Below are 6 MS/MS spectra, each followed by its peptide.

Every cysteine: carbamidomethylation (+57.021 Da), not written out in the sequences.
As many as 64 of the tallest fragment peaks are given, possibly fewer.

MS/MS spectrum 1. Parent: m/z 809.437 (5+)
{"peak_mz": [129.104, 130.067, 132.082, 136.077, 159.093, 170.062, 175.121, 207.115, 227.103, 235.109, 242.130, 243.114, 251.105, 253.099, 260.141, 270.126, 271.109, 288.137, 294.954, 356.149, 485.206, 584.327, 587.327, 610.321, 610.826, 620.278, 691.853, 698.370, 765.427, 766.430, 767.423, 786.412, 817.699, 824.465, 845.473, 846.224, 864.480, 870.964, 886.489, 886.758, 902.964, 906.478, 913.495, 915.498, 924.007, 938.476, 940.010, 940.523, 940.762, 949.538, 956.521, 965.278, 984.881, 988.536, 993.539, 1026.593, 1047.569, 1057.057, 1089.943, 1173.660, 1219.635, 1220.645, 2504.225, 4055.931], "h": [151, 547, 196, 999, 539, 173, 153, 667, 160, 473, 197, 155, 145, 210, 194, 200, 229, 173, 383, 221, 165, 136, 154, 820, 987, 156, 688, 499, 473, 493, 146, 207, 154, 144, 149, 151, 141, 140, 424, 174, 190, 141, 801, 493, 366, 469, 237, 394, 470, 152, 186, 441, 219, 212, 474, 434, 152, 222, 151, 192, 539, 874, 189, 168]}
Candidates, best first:
* WTVDYLSQVGGKKEVKIHVAAVAQM(ox)DFISKNFVYR [fairly confident]
Calculated mass: 4042.1139 Da
Explained intensity: 29%
Source protein: tRNA wybutosine-synthesizing protein 5 (TYW5, A2RUC4)
Taxon: Homo sapiens
Stretches of unproven order: W1-T2, D4-V19, A21-D26, S29-K30, F32-Y34
Peak labels: 175.121 [y1] | 584.327 [y4] | 698.370 [y5] | 913.495 [y7] | 1026.593 [y8] | 1173.660 [y9] | 587.327 [y9^2] | 902.964 [y15^2] | 938.476 [y16^2] | 1219.635 [y32^3] | 288.137 [b2] | 870.964 [y15-CH4SO^2] | 906.478 [y16-CH4SO^2] | 270.126 [b2-H2O] | 260.141 [a2] | 136.077 [immonium Y] | 159.093 [immonium W]

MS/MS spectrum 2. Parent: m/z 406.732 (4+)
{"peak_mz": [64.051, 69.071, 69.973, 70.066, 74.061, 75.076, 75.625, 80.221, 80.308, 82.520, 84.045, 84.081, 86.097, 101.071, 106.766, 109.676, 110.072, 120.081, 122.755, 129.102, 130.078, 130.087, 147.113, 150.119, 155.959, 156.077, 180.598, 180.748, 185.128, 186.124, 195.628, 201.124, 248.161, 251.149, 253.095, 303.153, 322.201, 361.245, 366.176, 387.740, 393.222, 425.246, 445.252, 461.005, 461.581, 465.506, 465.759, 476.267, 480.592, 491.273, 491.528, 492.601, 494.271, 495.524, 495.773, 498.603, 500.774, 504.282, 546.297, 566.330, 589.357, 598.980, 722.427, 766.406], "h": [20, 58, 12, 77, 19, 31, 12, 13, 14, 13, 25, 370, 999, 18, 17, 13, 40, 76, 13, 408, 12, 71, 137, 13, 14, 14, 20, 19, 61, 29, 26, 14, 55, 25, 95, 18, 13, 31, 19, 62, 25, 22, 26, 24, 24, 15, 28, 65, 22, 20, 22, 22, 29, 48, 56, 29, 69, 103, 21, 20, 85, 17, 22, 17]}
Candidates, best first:
* IKDHIQN(deam)GKLDLTK [confident]
Calculated mass: 1622.8992 Da
Explained intensity: 72%
Source protein: Nucleolar RNA helicase 2 (DDX21, Q9NR30)
Taxon: Homo sapiens
Stretches of unproven order: D3-H4, I5-Q6, G8-K9, L10-D11
Peak labels: 147.113 [y1] | 74.061 [y1^2] | 248.161 [y2] | 361.245 [y3] | 589.357 [y5] | 387.740 [y7^2] | 445.252 [y8^2] | 461.581 [y12^3] | 504.282 [y13^3] | 494.271 [b4] | 129.102 [y1-H2O] | 130.087 [y1-NH3] | 500.774 [y9-NH3^2] | 186.124 [int(GK)] | 251.149 [int(HI)] | 253.095 [int(DH)] | 366.176 [int(DHI)] | 84.045 [immonium Q-NH3] | 84.081 [immonium K-NH3] | 86.097 [immonium L/I] | 101.071 [immonium Q] | 110.072 [immonium H]

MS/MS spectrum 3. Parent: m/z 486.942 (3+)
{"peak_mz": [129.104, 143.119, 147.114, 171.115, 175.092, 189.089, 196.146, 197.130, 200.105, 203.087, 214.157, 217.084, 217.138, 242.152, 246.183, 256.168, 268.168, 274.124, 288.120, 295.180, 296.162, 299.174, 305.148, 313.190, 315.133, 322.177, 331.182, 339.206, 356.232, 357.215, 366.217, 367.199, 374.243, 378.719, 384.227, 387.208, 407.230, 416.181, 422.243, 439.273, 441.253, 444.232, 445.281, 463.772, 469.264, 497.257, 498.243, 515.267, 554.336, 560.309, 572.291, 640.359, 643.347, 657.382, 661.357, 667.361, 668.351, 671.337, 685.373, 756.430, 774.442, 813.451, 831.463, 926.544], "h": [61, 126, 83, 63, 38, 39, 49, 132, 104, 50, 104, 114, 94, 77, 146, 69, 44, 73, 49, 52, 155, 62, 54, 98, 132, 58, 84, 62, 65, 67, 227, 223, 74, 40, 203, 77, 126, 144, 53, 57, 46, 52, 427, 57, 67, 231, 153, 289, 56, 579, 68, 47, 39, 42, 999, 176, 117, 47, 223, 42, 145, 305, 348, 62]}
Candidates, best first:
* QLAAMLGLTDAQVK [confident]
Calculated mass: 1457.7912 Da
Explained intensity: 89%
Source protein: H2.0-like homeobox protein (HLX, Q14774)
Taxon: Homo sapiens
Stretches of unproven order: Q1-L2
Peak labels: 147.114 [y1] | 246.183 [y2] | 374.243 [y3] | 445.281 [y4] | 560.309 [y5] | 661.357 [y6] | 331.182 [y6^2] | 774.442 [y7] | 831.463 [y8] | 242.152 [b2] | 313.190 [b3] | 384.227 [b4] | 515.267 [b5] | 685.373 [b7] | 129.104 [y1-H2O] | 356.232 [y3-H2O] | 357.215 [y3-NH3] | 643.347 [y6-H2O] | 322.177 [y6-H2O^2] | 756.430 [y7-H2O] | 378.719 [y7-H2O^2] | 813.451 [y8-H2O] | 407.230 [y8-H2O^2] | 926.544 [y9-H2O] | 463.772 [y9-H2O^2] | 295.180 [b3-H2O] | 296.162 [b3-NH3] | 366.217 [b4-H2O] | 367.199 [b4-NH3] | 497.257 [b5-H2O] | 498.243 [b5-NH3] | 667.361 [b7-H2O] | 668.351 [b7-NH3] | 214.157 [a2] | 657.382 [a7] | 143.119 [int(LG-CO)] | 171.115 [int(LG)] | 175.092 [int(AM-CO)] | 189.089 [int(TD-CO)] | 200.105 [int(AQ)] | 203.087 [int(AM)] | 217.084 [int(TD)] | 256.168 [int(LAA)] | 274.124 [int(AAM)] | 288.120 [int(TDA)] | 299.174 [int(AQV)] | 315.133 [int(DAQ)] | 387.208 [int(LAAM)] | 416.181 [int(TDAQ)]

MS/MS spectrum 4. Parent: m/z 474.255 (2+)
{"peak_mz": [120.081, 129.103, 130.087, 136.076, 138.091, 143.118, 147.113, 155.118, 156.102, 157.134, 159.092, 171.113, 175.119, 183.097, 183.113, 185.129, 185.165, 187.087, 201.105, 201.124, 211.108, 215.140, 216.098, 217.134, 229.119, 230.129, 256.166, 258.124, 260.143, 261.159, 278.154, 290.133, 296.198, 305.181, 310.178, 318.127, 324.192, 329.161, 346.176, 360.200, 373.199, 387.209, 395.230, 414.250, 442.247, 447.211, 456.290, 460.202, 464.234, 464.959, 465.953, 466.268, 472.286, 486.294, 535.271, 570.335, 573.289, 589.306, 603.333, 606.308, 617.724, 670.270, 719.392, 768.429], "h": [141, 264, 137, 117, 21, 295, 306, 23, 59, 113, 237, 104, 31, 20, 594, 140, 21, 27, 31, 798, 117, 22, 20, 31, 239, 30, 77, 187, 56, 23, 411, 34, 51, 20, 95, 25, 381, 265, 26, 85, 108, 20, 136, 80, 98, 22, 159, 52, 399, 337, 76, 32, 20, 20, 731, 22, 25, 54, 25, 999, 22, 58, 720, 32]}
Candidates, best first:
* Q(deam)VLAAWMK [confident]
Calculated mass: 946.4946 Da
Explained intensity: 71%
Source protein: 5'-nucleotidase domain-containing protein 2 (NT5DC2, Q9H857)
Taxon: Homo sapiens
Stretches of unproven order: Q1-V2
Peak labels: 147.113 [y1] | 278.154 [y2] | 464.234 [y3] | 535.271 [y4] | 606.308 [y5] | 719.392 [y6] | 360.200 [y6^2] | 229.119 [b2] | 129.103 [y1-H2O] | 130.087 [y1-NH3] | 260.143 [y2-H2O] | 447.211 [y3-NH3] | 211.108 [b2-H2O] | 324.192 [b3-H2O] | 395.230 [b4-H2O] | 466.268 [b5-H2O] | 201.124 [a2] | 157.134 [int(LA-CO)] | 185.129 [int(LA)] | 230.129 [int(AW-CO)] | 256.166 [int(LAA)] | 258.124 [int(AW)] | 290.133 [int(WM-CO)] | 318.127 [int(WM)] | 329.161 [int(AAW)] | 442.247 [int(LAAW)] | 460.202 [int(AAWM)] | 159.092 [immonium W]

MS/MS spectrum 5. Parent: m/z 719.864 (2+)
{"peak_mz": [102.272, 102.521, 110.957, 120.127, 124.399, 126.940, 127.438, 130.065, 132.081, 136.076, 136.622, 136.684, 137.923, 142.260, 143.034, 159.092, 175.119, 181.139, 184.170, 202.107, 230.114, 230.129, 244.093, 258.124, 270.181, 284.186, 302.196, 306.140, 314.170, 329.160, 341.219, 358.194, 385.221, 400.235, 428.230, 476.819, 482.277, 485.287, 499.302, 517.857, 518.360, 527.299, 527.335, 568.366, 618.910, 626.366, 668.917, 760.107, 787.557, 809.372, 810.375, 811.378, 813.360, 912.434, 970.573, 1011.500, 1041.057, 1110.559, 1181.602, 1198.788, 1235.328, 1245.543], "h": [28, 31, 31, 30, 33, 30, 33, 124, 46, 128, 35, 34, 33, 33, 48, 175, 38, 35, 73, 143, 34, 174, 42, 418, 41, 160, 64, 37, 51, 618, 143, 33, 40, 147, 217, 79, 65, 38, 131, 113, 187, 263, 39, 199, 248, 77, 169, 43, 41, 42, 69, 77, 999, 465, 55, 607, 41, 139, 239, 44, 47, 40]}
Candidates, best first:
* WAAVVVPPGEEQ(deam)R [fairly confident]
Calculated mass: 1437.7252 Da
Explained intensity: 62%
Source protein: HLA class I histocompatibility antigen, alpha chain F (HLA-F, P30511)
Taxon: Homo sapiens
Stretches of unproven order: W1-A2, P7-Q12
Peak labels: 175.119 [y1] | 813.360 [y7] | 912.434 [y8] | 1011.500 [y9] | 1110.559 [y10] | 1181.602 [y11] | 258.124 [b2] | 329.160 [b3] | 428.230 [b4] | 527.299 [b5] | 626.366 [b6] | 230.129 [a2] | 400.235 [a4] | 499.302 [a5] | 270.181 [int(AVV)] | 341.219 [int(AAVV)] | 159.092 [immonium W]

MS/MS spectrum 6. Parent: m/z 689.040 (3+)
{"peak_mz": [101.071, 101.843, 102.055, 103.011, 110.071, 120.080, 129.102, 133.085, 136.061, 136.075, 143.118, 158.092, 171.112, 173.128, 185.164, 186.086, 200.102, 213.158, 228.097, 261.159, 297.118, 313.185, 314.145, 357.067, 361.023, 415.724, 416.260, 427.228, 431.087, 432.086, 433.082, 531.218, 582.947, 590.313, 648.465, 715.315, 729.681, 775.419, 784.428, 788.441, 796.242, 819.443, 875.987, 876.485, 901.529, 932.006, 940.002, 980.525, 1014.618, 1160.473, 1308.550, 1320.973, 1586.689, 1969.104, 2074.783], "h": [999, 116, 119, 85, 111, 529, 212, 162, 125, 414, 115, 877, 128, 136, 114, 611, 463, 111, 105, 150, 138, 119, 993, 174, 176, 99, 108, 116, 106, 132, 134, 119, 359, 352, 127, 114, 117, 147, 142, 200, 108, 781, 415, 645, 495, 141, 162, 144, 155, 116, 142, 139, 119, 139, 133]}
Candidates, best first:
* NAQLAQYNFILVVGEKEK selected as M+1 [fairly confident]
Calculated mass: 2063.1051 Da
Explained intensity: 68%
Stretches of unproven order: N1-A2, A5-F9, G14-K18
Peak labels: 590.313 [y5] | 788.441 [y7] | 901.529 [y8] | 1014.618 [y9] | 819.443 [y14^2] | 875.987 [y15^2] | 186.086 [b2] | 314.145 [b3] | 427.228 [b4] | 129.102 [y1-H2O] | 775.419 [y13-NH3^2] | 297.118 [b3-NH3] | 158.092 [a2] | 185.164 [int(LV-CO)] | 200.102 [int(AQ)] | 213.158 [int(LV)] | 261.159 [int(FI)] | 313.185 [int(AQL)] | 101.071 [immonium Q] | 102.055 [immonium E] | 120.080 [immonium F] | 136.075 [immonium Y] | 876.485 [y15^2 13C]

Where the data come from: Taxon: Homo sapiens. The peptides result from digestion with trypsin. Dissociation method: HCD.